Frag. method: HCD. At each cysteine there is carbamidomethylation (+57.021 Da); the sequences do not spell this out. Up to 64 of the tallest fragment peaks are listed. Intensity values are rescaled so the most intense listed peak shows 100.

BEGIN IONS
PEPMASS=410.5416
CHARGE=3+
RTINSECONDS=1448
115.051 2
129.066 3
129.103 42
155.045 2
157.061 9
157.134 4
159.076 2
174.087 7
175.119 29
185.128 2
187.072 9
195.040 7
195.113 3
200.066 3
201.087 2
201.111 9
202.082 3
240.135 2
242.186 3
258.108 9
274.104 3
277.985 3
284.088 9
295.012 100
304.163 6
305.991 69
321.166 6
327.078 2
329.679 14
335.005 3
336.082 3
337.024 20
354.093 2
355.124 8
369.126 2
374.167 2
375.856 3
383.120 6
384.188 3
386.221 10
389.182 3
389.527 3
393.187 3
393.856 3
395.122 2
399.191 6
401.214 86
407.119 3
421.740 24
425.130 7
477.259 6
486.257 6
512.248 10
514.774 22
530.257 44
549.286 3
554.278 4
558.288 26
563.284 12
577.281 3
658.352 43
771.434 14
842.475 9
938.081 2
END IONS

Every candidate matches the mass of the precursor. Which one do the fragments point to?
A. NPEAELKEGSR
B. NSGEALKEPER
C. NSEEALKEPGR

B fits best.

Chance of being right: 0.99
Annotated peaks:
mz,ion
175.12,y1
304.16,y2
401.21,y3
201.11,y3++
530.26,y4
658.35,y5
329.68,y5++
771.43,y6
386.22,y6++
842.48,y7
421.74,y7++
486.26,y8++
514.77,y9++
558.29,y10++
202.08,b2
384.19,y3-NH3
512.25,y4-H2O
321.17,y5-NH3++
477.26,y8-H2O++
549.29,y10-H2O++
174.09,a2
157.13,AL-CO internal
159.08,GE-CO internal
185.13,AL internal
187.07,GE internal
201.09,EA internal
242.19,LK internal
258.11,GEA internal
274.10,SGE internal